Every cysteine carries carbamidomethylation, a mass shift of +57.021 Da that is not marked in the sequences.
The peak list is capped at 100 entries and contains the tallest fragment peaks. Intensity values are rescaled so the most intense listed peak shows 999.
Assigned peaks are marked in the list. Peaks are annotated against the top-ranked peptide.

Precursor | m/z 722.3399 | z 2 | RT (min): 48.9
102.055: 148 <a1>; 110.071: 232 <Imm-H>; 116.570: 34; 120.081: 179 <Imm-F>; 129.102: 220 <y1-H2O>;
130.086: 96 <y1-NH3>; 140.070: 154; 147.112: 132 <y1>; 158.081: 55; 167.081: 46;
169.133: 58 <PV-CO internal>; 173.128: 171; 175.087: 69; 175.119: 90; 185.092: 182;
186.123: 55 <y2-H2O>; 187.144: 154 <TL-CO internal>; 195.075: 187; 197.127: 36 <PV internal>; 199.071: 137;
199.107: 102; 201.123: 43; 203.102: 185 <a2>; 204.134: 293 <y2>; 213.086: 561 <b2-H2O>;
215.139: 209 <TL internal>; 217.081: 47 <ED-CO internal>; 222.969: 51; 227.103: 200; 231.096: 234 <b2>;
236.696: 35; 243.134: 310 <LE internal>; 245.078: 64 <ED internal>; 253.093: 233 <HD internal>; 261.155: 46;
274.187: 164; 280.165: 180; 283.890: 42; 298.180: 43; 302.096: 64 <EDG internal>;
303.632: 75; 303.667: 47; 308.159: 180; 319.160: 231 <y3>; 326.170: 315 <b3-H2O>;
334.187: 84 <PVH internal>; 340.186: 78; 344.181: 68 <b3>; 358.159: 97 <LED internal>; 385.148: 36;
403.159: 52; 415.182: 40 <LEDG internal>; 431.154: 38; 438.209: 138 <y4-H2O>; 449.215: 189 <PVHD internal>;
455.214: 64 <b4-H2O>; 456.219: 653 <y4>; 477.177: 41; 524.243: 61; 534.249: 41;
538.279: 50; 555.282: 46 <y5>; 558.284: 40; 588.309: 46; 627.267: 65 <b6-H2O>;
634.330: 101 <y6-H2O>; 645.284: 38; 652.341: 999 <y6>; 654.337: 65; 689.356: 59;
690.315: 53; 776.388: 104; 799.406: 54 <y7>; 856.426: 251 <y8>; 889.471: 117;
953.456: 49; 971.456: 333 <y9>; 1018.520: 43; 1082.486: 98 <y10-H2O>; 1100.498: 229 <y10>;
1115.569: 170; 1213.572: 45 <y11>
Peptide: ETLEDGFPVHDGK, probability 99%
Modifications: none | Molecular formula: C63H94N16O23 | Monoisotopic mass: 1442.6678 Da | Explained intensity: 68% | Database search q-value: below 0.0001 | Protein: Heme oxygenase 2 (HMOX2, P30519) | Measured neutral mass: 1442.665 Da

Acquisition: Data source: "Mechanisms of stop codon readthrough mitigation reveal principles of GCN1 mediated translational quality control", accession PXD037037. The study covers Caenorhabditis elegans and Homo sapiens. Protein cleavage by trypsin. Mass spectrometer Q Exactive HF, fragmentation HCD.